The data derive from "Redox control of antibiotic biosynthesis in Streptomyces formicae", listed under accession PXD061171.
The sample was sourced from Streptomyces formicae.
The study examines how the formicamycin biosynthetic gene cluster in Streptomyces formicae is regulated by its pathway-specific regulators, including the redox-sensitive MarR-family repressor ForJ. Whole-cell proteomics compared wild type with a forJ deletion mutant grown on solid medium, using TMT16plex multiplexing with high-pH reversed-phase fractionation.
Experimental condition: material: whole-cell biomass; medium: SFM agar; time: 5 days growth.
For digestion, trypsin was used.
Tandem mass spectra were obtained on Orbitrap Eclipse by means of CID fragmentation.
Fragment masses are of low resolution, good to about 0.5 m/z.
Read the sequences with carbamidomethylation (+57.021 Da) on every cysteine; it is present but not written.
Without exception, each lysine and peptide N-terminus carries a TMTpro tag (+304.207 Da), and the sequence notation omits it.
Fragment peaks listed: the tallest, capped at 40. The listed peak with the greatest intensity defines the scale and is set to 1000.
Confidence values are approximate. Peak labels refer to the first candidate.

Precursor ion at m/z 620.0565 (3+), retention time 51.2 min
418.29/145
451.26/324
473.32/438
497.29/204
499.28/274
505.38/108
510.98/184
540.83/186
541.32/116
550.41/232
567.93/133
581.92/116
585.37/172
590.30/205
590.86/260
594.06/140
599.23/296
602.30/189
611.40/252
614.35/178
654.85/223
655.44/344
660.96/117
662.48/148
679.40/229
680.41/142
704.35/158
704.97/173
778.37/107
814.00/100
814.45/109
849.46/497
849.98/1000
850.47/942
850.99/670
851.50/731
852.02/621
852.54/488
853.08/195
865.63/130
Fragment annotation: 451.26 [y1+], 497.29 [y7++ or b5++], 540.83 [b6++], 550.41 [y2+], 590.30 [b7++], 614.35 [prec-H2O+++], 654.85 [b8++], 679.40 [y3+], 704.35 [b9++], 778.37 [y4+], 865.63 [b3+ or y5+]
Proposed peptide: KGAGASVEVK, probability 99%
Formula: C64[13C]21H147N15[15N]6O23
Monoisotopic mass: 1857.1505 Da
Bonds covered: 4 of 9
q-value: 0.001
Neutral mass: 1857.148 Da
Termini: one end was not made by the enzyme